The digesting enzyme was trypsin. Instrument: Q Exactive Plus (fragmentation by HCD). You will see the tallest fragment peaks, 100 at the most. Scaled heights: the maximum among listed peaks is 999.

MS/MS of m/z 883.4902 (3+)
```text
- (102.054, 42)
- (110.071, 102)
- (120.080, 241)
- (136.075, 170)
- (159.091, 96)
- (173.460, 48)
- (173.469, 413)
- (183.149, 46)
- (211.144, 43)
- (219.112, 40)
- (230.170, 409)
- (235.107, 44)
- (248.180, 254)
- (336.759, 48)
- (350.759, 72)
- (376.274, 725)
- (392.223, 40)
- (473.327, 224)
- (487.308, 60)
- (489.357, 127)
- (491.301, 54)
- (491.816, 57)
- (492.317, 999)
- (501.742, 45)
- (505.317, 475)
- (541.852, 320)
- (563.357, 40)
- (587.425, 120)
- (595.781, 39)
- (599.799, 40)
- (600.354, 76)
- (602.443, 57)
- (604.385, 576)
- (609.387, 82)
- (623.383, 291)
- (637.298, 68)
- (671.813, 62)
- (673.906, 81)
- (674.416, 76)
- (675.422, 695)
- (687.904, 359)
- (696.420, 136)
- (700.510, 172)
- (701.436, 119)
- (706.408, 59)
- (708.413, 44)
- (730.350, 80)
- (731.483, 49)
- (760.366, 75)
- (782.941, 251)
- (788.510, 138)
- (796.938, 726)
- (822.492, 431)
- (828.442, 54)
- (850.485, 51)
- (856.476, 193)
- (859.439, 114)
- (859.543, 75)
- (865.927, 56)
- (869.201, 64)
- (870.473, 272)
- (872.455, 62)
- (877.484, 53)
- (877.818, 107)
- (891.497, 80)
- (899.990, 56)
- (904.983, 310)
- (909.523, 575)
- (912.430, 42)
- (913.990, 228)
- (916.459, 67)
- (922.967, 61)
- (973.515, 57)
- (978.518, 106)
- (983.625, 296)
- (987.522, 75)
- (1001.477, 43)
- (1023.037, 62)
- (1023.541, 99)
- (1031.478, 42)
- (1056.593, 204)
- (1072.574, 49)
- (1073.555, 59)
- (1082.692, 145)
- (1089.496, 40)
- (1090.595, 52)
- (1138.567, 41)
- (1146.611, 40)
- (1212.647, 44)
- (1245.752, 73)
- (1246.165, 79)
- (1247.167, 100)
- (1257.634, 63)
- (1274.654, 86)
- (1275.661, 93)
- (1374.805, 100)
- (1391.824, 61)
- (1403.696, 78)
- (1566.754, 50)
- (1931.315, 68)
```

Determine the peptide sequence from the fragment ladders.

The neutral mass calculated from the precursor m/z 883.4902 and charge 3+ is 2647.449 Da.

y ions in order from the C-terminus, measured from water plus a proton (19.018):
y1 376.274: +357.256 = K(+229.16)
y2 505.317: +129.043 = E
y3 604.385: +99.068 = V
y4 675.422: +71.037 = A
y5 822.492: +147.070 = F
y6 909.523: +87.031 = S
y7 1056.593: +147.070 = F
y ion 1274.654: +218.061 = a gap that could be A + M(+15.99), or M + S
y ion 1403.696: +129.042 = E
y ion 1566.754: +163.058 = Y
Interval from the last y ion to the full peptide (MH+): 1081.70 = an unresolved gap

b ladder from the N-terminus, baseline proton = 1.007:
b1 587.425: +586.418 = K(+229.16) with the terminal +229.16
b2 700.510: +113.085 = L/I
b ion 983.625: +283.115 = a gap that could be P + W
b ion 1082.692: +99.067 = V
b ion 1245.752: +163.060 = Y
b ion 1374.805: +129.053 = E

That gives [TMT6plex]-K[TMT6plex]L[283.115 Da]VYE[218.061 Da]FSFAVEK[TMT6plex]; these steps do not settle the rest. L stands for leucine or isoleucine, which have the same mass.

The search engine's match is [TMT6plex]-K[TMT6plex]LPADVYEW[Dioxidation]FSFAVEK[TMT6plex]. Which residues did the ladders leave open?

PAD weighs 283.117, for the gap of 283.115.
W[Dioxidation] weighs 218.069, for the gap of 218.061.
Its calculated mass is 2647.451 Da, and the precursor gives 2647.449.

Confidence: 90%
Matched peaks: 102.054 immonium E; 120.080 immonium F; 136.075 immonium Y; 159.091 immonium W; 183.149 internal-LP-CO; 211.144 internal-LP; 219.112 internal-FA; 230.170 cleaved tag; 235.107 internal-FS; 350.759 b2++; 376.274 y1; 487.308 y2-H2O; 492.317 b5++; 505.317 y2; 541.852 b6++; 587.425 b1; 604.385 y3; 623.383 b7++; 675.422 y4; 687.904 b8++; 700.510 b2; 796.938 b9++; 822.492 y5; 870.473 b10++; 877.484 prec-H2O+++; 877.818 prec-NH3+++; 904.983 b11-H2O++; 909.523 y6; 913.990 b11++; 978.518 b12-H2O++; 983.625 b5; 987.522 b12++; 1023.037 b13++; 1023.541 b13++ iso1; 1056.593 y7; 1072.574 b14++; 1082.692 b6; 1245.752 b7; 1257.634 y8-NH3; 1274.654 y8; 1275.661 y8 iso1; 1374.805 b8; 1403.696 y9; 1566.754 y10